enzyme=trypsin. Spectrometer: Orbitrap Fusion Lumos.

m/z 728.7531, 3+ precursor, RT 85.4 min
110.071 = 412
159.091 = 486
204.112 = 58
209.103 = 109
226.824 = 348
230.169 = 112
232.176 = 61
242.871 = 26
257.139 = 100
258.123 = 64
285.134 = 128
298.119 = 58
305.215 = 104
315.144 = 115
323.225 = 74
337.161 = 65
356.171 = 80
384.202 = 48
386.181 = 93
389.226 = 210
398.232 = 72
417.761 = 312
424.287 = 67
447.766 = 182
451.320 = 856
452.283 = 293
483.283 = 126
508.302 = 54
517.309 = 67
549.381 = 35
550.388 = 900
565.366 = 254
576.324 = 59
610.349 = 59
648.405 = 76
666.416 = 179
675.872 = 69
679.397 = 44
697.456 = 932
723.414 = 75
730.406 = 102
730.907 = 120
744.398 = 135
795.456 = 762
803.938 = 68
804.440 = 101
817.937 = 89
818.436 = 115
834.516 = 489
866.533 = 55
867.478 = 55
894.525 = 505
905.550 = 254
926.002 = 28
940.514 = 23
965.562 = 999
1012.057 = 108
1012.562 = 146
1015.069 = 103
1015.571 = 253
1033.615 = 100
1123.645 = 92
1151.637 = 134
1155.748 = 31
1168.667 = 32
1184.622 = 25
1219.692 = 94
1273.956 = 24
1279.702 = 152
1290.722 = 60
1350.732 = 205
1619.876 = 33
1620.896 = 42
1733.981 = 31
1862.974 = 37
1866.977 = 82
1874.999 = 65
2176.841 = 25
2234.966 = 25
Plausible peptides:
1. [+304.2071]-FITEVAWQAHFVK[+304.2071], 99%
Modifications: a TMTpro tag on the N-terminus and a TMTpro tag on K13 | Chemical formula: C93[13C]14H160N20[15N]4O24 | Share of listed intensity explained: 76% | Backbone bonds with an ion: 12 of 12 | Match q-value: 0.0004
Assignments:
- 451.320: y1
- 550.388: y2
- 697.456: y3
- 834.516: y4
- 417.761: y4^2
- 905.550: y5
- 1033.615: y6
- 517.309: y6^2
- 1219.692: y7
- 610.349: y7^2
- 1290.722: y8
- 1619.876: y11
- 452.283: b1
- 565.366: b2
- 666.416: b3
- 795.456: b4
- 894.525: b5
- 965.562: b6
- 1151.637: b7
- 1279.702: b8
- 1350.732: b9
- 744.398: b10^2
- 817.937: b11^2
- 867.478: b12^2
- 648.405: b3-18
- 424.287: a1
- 866.533: a5
- 1123.645: a7
- 209.103: int. AH
- 257.139: int. HF-28
- 258.123: int. AW
- 285.134: int. HF
- 315.144: int. WQ
- 337.161: int. QAH
- 356.171: int. AHF
- 384.202: int. HFV
- 386.181: int. AWQ
- 110.071: imm H
- 159.091: imm W
- 305.215: cleaved tag
- 818.436: b11^2 iso1